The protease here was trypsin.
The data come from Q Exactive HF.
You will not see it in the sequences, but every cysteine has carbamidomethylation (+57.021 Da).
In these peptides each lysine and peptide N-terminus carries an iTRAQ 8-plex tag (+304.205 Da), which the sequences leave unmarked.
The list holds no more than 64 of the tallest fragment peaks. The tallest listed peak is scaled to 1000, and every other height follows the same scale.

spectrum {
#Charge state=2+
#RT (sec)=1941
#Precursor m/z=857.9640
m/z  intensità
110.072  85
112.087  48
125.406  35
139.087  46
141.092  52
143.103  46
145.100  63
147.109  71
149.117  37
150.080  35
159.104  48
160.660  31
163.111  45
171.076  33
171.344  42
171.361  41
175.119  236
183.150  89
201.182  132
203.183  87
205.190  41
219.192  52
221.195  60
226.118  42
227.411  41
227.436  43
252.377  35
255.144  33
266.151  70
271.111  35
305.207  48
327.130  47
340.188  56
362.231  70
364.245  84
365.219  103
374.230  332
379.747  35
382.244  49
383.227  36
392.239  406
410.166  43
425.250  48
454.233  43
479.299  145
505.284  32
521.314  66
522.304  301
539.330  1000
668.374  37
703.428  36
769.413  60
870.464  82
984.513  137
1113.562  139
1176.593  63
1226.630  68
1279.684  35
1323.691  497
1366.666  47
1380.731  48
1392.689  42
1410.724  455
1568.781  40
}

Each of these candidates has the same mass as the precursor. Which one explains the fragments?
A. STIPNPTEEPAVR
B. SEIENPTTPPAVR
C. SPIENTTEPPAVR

C fits best.

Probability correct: 99%
Annotation: y1 +R (175.119), y5 (539.330), y6 +E (668.374), y7 +T (769.413), y8 +T (870.464), y9 +N (984.513), y10 +E (1113.562), y11 +I (1226.630), y12 +P (1323.691), b1 +S (392.239), b8 (1176.593), y4-NH3 (425.250), y5-NH3 (522.304), a1 (364.245), PPA internal (266.151), PIE internal (340.188), PPAV internal (365.219), PIEN internal (454.233), imm R-NH3 (112.087)